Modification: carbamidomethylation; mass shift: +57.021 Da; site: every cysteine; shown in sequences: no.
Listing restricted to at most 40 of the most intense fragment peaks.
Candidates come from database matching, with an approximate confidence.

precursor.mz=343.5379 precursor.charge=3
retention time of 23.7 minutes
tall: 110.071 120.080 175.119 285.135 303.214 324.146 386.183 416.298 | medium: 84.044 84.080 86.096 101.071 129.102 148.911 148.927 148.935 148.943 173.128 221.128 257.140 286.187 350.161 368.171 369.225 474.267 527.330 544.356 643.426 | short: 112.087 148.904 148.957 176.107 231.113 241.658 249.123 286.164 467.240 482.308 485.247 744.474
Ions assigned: 110.071 [immonium H]; 285.135 [b(2)]; 175.119 [y(1)]; 386.183 [b(3)]; 120.080 [immonium F]; 416.298 [y(3)]; 303.214 [y(2)]; 101.071 [immonium Q]; 84.044 [immonium Q-NH3]; 86.096 [immonium L/I]; 544.356 [y(4)]; 527.330 [y(4)-NH3]; 257.140 [a(2)]; 643.426 [y(5)]; 368.171 [b(3)-H2O]; 286.187 [y(2)-NH3]; 221.128 [int(FT-CO)]; 84.080 [immonium K-NH3]; 249.123 [int(FT)]; 467.240 [b(4)-H2O]; 744.474 [y(6)]; 112.087 [immonium R-NH3]; 231.113 [int(FT-H2O)]; 485.247 [b(4)]
Top hit: HFTVQLKR (0.99)
Modifications: none
Formula: C47H77N15O11
Backbone bonds with an ion: 6 of 7
Observed mass: 1027.592 Da
Stretches of unproven order: H1-F2

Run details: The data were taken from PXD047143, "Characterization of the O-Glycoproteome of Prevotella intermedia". Sample organism: Prevotella intermedia ATCC 25611 = DSM 20706. Experimental condition: strain: ATCC 25611. The protein sample was treated with trypsin for digestion. What were the spectra measured on? Orbitrap Fusion Lumos.